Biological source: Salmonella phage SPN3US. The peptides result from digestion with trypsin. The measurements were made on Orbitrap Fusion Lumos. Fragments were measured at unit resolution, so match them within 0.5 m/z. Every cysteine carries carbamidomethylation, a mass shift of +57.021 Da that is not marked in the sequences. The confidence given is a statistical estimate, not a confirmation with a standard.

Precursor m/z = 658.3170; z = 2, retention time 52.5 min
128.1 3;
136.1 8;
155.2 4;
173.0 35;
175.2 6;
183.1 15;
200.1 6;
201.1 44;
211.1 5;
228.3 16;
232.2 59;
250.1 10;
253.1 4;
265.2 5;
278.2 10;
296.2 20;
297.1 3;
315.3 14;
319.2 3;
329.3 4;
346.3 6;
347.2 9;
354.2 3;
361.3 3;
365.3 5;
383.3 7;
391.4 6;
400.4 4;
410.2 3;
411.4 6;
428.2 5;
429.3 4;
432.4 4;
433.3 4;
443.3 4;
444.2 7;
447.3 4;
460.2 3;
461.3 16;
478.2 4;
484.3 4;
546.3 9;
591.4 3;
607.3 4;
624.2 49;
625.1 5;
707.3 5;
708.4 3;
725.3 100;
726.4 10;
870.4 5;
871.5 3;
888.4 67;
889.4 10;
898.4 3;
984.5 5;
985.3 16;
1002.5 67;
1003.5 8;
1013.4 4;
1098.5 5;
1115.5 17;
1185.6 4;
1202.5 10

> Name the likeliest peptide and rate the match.
#1 LSLNYTYNDGR	99%

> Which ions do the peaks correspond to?
175.2 (y1), 232.2 (y2), 347.2 (y3), 461.3 (y4), 624.2 (y5), 725.3 (y6), 888.4 (y7), 1002.5 (y8), 1115.5 (y9), 1202.5 (y10), 201.1 (b2), 428.2 (b4), 591.4 (b5), 443.3 (y4-H2O), 444.2 (y4-NH3), 607.3 (y5-NH3), 707.3 (y6-H2O), 870.4 (y7-H2O), 984.5 (y8-H2O), 985.3 (y8-NH3), 1098.5 (y9-NH3), 1185.6 (y10-NH3), 183.1 (b2-H2O), 296.2 (b3-H2O), 410.2 (b4-H2O), 411.4 (b4-NH3), 173.0 (a2), 400.4 (a4), 136.1 (imm Y), 625.1 (y5 M+1), 726.4 (y6 M+1), 871.5 (y7-H2O M+1), 889.4 (y7 M+1), 1003.5 (y8 M+1)

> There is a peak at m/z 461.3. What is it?
Peak m/z 461.3 -> y4: the last 4 residues (NDGR), charge 1+.